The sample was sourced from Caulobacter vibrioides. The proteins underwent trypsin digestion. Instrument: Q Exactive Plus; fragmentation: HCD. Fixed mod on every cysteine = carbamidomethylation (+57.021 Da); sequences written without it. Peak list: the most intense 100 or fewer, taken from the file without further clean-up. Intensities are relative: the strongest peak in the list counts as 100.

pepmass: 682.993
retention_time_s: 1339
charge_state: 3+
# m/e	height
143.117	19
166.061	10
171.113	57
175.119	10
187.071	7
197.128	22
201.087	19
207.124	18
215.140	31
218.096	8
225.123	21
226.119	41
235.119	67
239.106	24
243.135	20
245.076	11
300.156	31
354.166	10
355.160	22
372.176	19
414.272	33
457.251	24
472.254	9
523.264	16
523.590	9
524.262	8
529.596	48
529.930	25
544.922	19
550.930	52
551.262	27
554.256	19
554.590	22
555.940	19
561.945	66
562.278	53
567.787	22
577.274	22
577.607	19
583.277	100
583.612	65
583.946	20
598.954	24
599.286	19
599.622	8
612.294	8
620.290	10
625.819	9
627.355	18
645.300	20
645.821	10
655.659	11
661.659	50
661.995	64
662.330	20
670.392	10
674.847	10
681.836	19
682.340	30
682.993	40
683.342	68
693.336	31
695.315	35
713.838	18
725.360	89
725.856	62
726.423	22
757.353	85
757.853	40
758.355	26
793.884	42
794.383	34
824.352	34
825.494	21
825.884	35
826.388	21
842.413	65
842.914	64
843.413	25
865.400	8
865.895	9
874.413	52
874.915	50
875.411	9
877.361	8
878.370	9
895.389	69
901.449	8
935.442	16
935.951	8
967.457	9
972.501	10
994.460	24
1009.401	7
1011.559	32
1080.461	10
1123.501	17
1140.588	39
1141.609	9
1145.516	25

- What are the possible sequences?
  - LGEPHSIDRLGDASYNM[+15.9949]R: 99%

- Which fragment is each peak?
  a2: 143.117
b2: 171.113
y1: 175.119
b3: 300.156
y15 3+: 583.277
y15 3+ iso1: 583.612
y15 3+ iso2: 583.946
y17 3+: 645.300
b12 2+: 645.821
prec-CH4SO 3+: 661.659
prec-CH4SO 3+ iso1: 661.995
prec-CH4SO 3+ iso2: 662.330
y12-CH4SO 2+: 681.836
y12-CH4SO 2+ iso1: 682.340
prec 3+: 682.993
y12 2+: 713.838
y13-CH4SO 2+: 725.360
y13-CH4SO 2+ iso1: 725.856
y13 2+: 757.353
y13 2+ iso1: 757.853
y13 2+ iso2: 758.355
y14-CH4SO 2+: 793.884
y14-CH4SO 2+ iso1: 794.383
y14 2+: 825.884
y14 2+ iso1: 826.388
y15-CH4SO 2+: 842.413
y15-CH4SO 2+ iso1: 842.914
y15-CH4SO 2+ iso2: 843.413
y15-H2O 2+: 865.400
y15-H2O 2+ iso1: 865.895
y15 2+: 874.413
y15 2+ iso1: 874.915
y15 2+ iso2: 875.411
y17-CH4SO 2+: 935.442
y17-CH4SO 2+ iso1: 935.951
y17 2+: 967.457